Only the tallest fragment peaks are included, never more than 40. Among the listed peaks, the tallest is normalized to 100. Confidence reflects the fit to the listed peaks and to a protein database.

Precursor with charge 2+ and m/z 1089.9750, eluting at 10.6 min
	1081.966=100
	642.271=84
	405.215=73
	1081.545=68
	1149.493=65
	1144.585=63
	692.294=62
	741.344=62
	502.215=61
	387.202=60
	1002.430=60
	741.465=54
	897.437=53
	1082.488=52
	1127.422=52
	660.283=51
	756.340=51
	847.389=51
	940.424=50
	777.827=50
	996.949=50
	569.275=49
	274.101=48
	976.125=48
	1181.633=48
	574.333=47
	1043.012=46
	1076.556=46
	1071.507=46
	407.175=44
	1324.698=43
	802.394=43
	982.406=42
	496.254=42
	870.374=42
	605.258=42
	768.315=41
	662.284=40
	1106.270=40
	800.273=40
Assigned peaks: 274.101 is b3, 387.202 is y3-H2O, 405.215 is y3, 502.215 is b5, 642.271 is b7-H2O, 660.283 is b7, 741.344 is b8-H2O, 756.340 is y6, 870.374 is y7, 940.424 is b10-H2O
Peptide matches:
1. SGEIDGTVAQGMYNMGYWSL (confidence 90%)
Modifications: none | Elemental formula: C95H139N23O32S2 | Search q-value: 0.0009 | Protein: Periplasmic binding protein/LacI transcriptional regulator (Cthe_0393, A3DCF2) | Location: 264-283 | Neutral mass: 2177.935 Da | Peptide ends: one end was not made by the enzyme | Order not shown by the fragments: S1-E3, I4-D5, G6-T7, V8-Y13, M15-Y17, W18-L20

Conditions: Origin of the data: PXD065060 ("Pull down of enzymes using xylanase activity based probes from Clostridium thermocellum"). organism=Acetivibrio thermocellus DSM 2360. The sample: strain: DSM 2360; material: secretome; medium: MTC medium with cellobiose; treatment: vehicle (DMSO). Peptides were generated by digestion with trypsin. Recorded on timsTOF HT.